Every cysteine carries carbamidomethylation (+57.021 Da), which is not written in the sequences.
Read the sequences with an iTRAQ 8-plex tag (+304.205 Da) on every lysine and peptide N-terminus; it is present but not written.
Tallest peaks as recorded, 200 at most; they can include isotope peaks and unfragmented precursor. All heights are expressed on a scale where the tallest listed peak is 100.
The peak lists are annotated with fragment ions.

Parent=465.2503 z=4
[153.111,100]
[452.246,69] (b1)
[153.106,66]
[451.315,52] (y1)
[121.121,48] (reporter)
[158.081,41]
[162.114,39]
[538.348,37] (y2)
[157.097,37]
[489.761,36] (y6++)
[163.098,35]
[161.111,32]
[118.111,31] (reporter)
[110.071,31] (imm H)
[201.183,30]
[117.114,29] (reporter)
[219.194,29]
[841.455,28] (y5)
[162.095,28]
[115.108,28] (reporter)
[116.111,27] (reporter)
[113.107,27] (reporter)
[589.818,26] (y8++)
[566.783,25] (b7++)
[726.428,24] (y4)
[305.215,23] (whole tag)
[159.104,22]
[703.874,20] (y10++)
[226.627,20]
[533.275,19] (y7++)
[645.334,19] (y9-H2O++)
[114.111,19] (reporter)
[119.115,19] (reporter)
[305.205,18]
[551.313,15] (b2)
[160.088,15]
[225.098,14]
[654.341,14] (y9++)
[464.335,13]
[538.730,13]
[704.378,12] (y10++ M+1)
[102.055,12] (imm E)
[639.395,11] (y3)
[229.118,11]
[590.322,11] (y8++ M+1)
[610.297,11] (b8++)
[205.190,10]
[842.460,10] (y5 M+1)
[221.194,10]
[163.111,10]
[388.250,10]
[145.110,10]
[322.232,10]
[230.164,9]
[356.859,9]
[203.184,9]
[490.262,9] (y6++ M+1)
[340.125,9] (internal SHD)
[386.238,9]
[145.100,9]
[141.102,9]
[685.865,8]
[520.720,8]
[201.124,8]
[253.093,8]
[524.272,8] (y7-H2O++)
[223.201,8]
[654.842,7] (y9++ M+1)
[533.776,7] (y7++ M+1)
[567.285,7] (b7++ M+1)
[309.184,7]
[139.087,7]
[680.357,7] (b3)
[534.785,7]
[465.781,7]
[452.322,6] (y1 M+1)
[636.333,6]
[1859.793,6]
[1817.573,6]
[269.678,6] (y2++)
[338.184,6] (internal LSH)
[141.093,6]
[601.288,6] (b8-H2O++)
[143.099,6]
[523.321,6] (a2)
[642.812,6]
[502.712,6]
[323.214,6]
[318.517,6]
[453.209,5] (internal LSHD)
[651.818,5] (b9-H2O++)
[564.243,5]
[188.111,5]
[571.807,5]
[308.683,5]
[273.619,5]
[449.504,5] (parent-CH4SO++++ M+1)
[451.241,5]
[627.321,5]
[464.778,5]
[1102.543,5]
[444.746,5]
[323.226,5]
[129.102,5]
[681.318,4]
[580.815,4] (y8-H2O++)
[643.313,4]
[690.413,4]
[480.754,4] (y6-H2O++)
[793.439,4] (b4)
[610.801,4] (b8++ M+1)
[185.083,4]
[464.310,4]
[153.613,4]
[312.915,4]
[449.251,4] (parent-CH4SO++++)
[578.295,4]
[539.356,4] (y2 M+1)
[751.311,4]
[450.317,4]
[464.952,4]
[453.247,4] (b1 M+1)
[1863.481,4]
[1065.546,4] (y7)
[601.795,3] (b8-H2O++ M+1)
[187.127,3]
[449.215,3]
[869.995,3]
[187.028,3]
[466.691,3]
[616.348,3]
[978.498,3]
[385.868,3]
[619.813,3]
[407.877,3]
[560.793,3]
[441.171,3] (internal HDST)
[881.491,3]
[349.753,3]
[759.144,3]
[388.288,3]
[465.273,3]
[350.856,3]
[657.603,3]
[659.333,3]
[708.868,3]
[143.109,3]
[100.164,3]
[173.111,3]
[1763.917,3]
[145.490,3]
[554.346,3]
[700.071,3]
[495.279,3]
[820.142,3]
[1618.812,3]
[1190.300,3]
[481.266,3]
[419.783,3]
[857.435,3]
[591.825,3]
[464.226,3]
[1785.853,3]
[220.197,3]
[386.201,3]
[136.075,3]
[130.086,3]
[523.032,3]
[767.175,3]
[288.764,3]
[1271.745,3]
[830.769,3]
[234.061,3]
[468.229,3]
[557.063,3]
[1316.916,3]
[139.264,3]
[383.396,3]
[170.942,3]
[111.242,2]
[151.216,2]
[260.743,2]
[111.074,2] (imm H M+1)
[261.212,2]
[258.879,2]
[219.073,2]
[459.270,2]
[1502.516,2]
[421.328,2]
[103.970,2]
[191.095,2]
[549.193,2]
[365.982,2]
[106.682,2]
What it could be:
  M[+15.9949]VELSHDSTSK (99%)
Elemental formula: C64[13C]14H132N20[15N]2O27S; Backbone bonds with an ion: 10 of 10; Order not shown by the fragments: none

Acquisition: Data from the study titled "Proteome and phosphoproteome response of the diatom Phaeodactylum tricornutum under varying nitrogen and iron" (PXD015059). organism=Phaeodactylum tricornutum. Recorded for this sample: material: cells; fraction: fraction 2. Note that the instrument was LTQ Orbitrap Velos.